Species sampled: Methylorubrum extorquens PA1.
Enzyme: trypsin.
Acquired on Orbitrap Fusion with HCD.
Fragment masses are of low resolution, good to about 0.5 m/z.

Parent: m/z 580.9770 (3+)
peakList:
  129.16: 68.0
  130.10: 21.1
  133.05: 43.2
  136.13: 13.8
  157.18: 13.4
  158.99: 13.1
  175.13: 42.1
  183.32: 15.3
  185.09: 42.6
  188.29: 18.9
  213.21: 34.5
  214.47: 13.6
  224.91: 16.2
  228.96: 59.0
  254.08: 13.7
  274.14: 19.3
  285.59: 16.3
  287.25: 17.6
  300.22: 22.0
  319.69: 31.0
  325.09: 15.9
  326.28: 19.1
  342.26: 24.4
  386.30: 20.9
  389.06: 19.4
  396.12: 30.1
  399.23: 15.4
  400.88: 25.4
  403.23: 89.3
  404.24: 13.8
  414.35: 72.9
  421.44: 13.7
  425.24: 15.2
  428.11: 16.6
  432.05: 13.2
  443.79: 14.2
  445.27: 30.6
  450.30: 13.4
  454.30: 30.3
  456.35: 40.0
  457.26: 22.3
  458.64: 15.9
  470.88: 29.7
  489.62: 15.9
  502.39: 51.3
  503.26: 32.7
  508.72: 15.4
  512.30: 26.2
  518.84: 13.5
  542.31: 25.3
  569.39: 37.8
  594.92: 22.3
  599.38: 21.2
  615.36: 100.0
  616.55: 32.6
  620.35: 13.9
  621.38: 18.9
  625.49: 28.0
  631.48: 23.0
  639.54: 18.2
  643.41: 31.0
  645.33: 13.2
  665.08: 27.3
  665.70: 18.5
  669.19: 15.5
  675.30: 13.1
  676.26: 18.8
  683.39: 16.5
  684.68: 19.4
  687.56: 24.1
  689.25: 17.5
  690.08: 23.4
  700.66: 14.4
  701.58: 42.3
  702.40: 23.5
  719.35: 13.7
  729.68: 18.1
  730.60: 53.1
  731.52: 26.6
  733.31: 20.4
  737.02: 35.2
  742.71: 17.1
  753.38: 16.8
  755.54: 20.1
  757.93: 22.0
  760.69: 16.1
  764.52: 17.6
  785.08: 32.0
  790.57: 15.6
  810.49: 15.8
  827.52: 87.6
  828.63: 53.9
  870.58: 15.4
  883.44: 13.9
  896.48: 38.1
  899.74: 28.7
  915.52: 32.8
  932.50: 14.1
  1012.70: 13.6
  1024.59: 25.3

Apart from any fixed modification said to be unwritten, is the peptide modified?
Yes: carbamidomethylation on C6.

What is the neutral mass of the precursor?
1739.909 Da, i.e. (m/z − 1.00728) × 3.

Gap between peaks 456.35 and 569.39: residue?
Subtraction gives 113.04, which matches the residue mass of leucine or isoleucine (L/I) (113.08).

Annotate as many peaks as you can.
{"y(5)": 615.36, "y(3)": 403.23, "y(7)": 827.52, "y(7)^2+": 414.35, "b(4)^2+": 228.96, "y(7) isotope": 828.63, "y(6)": 730.60, "y(4)": 502.39, "y(1)": 175.13, "b(4)": 456.35, "b(5)": 569.39, "y(5) isotope": 616.55, "y(11)^2+": 643.41, "y(6) isotope": 731.52, "b(7)^2+": 400.88, "b(11)^2+": 620.35, "y(3) isotope": 404.24, "b(13)^2+": 719.35, "y(1)-H2O": 157.18}

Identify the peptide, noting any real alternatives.
KVPMIC(cam)ANPDLVVER
Certainty: almost certain, 99%
Competing matches: none found

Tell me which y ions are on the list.
y1, y3, y4, y5, y6, y7 and y11.

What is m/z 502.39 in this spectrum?
The peak at m/z 502.39 is assigned to y(4), which represents the last 4 residues (VVER), charge 1+.